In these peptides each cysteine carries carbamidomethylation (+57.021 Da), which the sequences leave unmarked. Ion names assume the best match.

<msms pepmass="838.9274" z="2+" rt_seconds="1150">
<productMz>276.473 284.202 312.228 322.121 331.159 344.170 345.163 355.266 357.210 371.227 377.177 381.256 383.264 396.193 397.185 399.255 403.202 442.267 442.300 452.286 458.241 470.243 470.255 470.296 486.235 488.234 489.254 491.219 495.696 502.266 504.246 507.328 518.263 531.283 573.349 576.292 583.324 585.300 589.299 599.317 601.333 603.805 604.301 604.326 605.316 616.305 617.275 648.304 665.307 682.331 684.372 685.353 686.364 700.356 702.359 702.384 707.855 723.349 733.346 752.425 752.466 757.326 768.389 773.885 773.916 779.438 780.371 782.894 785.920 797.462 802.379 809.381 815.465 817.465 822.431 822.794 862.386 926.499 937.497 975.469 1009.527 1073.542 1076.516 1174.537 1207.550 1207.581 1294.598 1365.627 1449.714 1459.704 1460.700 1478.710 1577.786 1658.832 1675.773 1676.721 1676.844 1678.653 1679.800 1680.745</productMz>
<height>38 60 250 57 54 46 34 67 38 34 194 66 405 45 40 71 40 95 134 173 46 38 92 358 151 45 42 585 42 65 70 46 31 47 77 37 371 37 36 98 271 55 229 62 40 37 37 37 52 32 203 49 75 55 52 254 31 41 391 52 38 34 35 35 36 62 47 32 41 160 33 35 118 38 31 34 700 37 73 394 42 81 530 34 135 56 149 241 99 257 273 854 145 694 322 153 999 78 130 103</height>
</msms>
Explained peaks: y3 at 377.177 | y4 at 491.219 | y5 at 604.301 | y6 at 733.346 | y7 at 862.386 | y8 at 975.469 | y8++ at 488.234 | y9 at 1076.516 | y10 at 1207.550 | y11 at 1294.598 | y12 at 1365.627 | y13 at 1478.710 | y14 at 1577.786 | b3 at 312.228 | b4 at 383.264 | b5 at 470.296 | b6 at 601.333 | b7 at 702.384 | b8 at 815.465 | b10 at 1073.542 | y13-H2O at 1460.700 | b5-H2O at 452.286 | b6-H2O at 583.324 | b7-H2O at 684.372 | b8-H2O at 797.462 | b9-H2O at 926.499 | a4 at 355.266 | a5 at 442.300 | prec at 1676.844 | internal VIAS at 371.227 | internal IASM at 403.202
Assignment: VVIASMTIEEINSDR
Reliability: 99%
Modified residues: none; Molecular formula: C70H121N19O26S; Calculated mass: 1675.8451 Da; Precursor error: -2.9 ppm; Explained intensity: 64%; Bond coverage: 12 of 14; Protein match: Band 7 protein (Amuc_0578, B2UPD8); Protein positions: 134-148; Neutral mass: 1675.840 Da; Residues the ladder does not order: S13-R15

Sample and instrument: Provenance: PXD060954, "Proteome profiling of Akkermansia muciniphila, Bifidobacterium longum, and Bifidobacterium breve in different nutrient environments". The analysed material came from Akkermansia muciniphila ATCC BAA-835. Sample conditions: strain: ATCC BAA-835; treatment: monoculture; medium: BHI base medium; material: cell pellet; time: 24 h. enzyme=trypsin. Recorded on timsTOF Pro.